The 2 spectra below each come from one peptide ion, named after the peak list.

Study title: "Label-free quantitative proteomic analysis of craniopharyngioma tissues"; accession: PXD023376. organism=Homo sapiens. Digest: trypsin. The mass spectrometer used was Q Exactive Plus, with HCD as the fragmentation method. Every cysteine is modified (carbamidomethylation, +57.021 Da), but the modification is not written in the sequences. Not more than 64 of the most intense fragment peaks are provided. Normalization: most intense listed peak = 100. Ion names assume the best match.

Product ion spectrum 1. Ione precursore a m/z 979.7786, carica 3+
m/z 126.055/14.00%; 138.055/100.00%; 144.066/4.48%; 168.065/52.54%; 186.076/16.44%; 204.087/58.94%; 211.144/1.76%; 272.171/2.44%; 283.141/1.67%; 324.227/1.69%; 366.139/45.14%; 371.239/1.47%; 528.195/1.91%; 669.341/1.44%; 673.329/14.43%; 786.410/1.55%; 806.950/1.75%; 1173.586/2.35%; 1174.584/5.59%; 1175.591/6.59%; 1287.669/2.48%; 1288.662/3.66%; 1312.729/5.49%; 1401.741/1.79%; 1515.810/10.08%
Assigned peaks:
673.329 → y5
786.410 → y6
283.141 → b3-H2O
138.055 → HexNAc fragment
144.066 → HexNAc fragment
168.065 → HexNAc-2H2O
186.076 → HexNAc-H2O
204.087 → HexNAc
366.139 → HexHexNAc
528.195 → Hex2HexNAc
1312.729 → Y0
1515.810 → Y1
211.144 → internal IP
324.227 → internal LIP
Likeliest peptide: N[Glycan:HexNAc4Hex5]VSILIPENWK isolated at M+2
Probability: 90%
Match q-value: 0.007
Protein match: Calcium-activated chloride channel regulator 4 (CLCA4, Q14CN2)
Location: 75-85
Order not shown by the fragments: N1-L5, P7-K11

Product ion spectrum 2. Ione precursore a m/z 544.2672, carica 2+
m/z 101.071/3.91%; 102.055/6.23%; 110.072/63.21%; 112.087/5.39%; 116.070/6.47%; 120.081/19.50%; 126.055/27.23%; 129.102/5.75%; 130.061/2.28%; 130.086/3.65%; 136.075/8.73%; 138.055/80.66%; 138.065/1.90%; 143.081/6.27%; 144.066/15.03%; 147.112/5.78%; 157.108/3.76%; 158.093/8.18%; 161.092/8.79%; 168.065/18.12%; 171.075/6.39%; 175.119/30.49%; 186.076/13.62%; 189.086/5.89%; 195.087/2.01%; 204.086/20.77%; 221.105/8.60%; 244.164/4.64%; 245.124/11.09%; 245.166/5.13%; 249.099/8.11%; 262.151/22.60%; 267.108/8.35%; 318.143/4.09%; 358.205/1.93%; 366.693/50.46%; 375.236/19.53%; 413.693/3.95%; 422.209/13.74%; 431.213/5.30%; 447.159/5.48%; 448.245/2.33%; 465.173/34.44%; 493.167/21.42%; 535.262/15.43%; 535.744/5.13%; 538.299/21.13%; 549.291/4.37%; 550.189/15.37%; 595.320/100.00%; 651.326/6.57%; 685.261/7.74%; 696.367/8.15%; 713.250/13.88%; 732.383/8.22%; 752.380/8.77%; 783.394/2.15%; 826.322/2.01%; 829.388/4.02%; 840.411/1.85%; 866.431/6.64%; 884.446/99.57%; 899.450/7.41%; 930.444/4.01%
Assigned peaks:
175.119 → y1
262.151 → y2
448.245 → y4
549.291 → y5
696.367 → y6
783.394 → y7
189.086 → b2
157.108 → y1-H2O
158.093 → y1-NH3
245.124 → y2-NH3
171.075 → b2-H2O
318.143 → b3-H2O
161.092 → a2
138.055 → HexNAc fragment
144.066 → HexNAc fragment
168.065 → HexNAc-2H2O
186.076 → HexNAc-H2O
204.086 → HexNAc
884.446 → Y0
112.087 → imm(R-NH3)
120.081 → imm(F)
Likeliest peptide: TSFTSVSR, carrying O-linked sugar of composition HexNAc1 (+203.079 Da) at an undetermined site
Probability: 90%